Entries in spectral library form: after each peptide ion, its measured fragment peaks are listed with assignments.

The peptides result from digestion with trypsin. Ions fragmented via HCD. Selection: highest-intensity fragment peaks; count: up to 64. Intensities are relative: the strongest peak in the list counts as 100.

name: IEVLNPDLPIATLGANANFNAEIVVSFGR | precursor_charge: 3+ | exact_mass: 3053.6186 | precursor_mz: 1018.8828
m/z | Abundance | Annotation
--- | --- | ---
175.119 | 8 | y1
183.113 | 10 | 
183.149 | 13 | 
213.087 | 22 | int. PD
215.139 | 24 | a2
228.134 | 22 | int. LN
232.141 | 23 | y2
243.134 | 93 | b2
282.182 | 9 | int. PIA
295.129 | 7 | 
326.171 | 27 | int. PDL
327.204 | 9 | int. VLN
342.203 | 69 | b3
365.219 | 24 | 
379.209 | 9 | y3
411.225 | 7 | 
440.213 | 8 | int. LNPD
446.238 | 9 | 
455.286 | 9 | b4
466.241 | 100 | y4
478.302 | 7 | 
552.306 | 27 | b5-NH3
554.296 | 7 | 
565.310 | 54 | y5
568.304 | 9 | 
569.326 | 47 | b5
602.330 | 8 | 
607.353 | 8 | 
664.376 | 54 | y6
690.378 | 18 | 
708.390 | 7 | 
777.471 | 39 | y7
781.422 | 22 | b7
809.446 | 10 | 
847.982 | 13 | 
860.474 | 7 | 
877.468 | 26 | b8-NH3
894.492 | 42 | b8
906.495 | 37 | y8
907.510 | 21 | 
977.540 | 40 | y9
1014.547 | 7 | 
1070.578 | 8 | 
1091.581 | 51 | y10
1134.623 | 8 | 
1135.618 | 10 | 
1142.628 | 22 | 
1238.647 | 46 | y11
1255.688 | 45 | 
1258.708 | 9 | b12-H2O
1335.670 | 21 | y12-NH3
1352.711 | 58 | y12
1353.705 | 61 | y12 isotope
1423.722 | 36 | y13
1469.810 | 10 | 
1521.769 | 11 | 
1537.778 | 27 | y14
1538.778 | 42 | y14 isotope
1555.849 | 8 | 
1608.838 | 9 | y15
1649.827 | 8 | 
1650.771 | 10 | 
1665.836 | 57 | y16
2919.438 | 10 | 
$$$$
Confidence in the match: confident

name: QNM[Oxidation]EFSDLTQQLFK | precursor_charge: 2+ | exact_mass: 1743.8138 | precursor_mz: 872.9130
m/z | Abundance | Annotation
--- | --- | ---
147.113 | 28 | y1
157.134 | 6 | 
175.119 | 5 | 
181.061 | 5 | 
185.128 | 16 | 
198.087 | 11 | 
201.123 | 11 | int. DL-CO
213.087 | 5 | 
217.134 | 9 | 
225.098 | 11 | b2-H2O
226.082 | 14 | b2-NH3
228.135 | 27 | 
229.119 | 12 | int. DL
242.150 | 24 | int. QL
243.109 | 14 | b2
245.129 | 10 | 
279.134 | 100 | 
294.180 | 30 | y2
309.121 | 5 | 
343.161 | 5 | 
358.172 | 5 | int. TQQ
373.117 | 47 | b3-NH3
375.205 | 12 | 
407.266 | 20 | y3
421.137 | 14 | 
471.257 | 5 | int. LTQQ
485.133 | 24 | 
502.159 | 30 | b4-NH3
508.252 | 5 | 
518.298 | 10 | y4-NH3
535.325 | 19 | y4
553.251 | 18 | 
638.342 | 10 | 
649.228 | 6 | b5-NH3
663.381 | 11 | y5
666.340 | 23 | 
706.367 | 19 | 
737.368 | 11 | 
764.430 | 34 | y6
831.906 | 19 | 
845.408 | 11 | 
863.905 | 29 | precursor-H2O++
876.479 | 11 | 
877.510 | 22 | y7
918.452 | 5 | 
980.451 | 5 | 
992.543 | 23 | y8
1079.572 | 63 | y9
1093.549 | 10 | 
1118.536 | 6 | 
1126.566 | 6 | 
1207.596 | 11 | 
1226.643 | 43 | y10
1233.608 | 18 | 
1240.603 | 5 | 
1320.607 | 32 | 
1337.670 | 14 | y11-H2O
1338.646 | 5 | y11-NH3
1354.654 | 25 | 
1355.682 | 30 | y11
1439.738 | 12 | 
1467.735 | 26 | 
1502.741 | 5 | 
1688.776 | 6 | 
$$$$
Confidence in the match: confident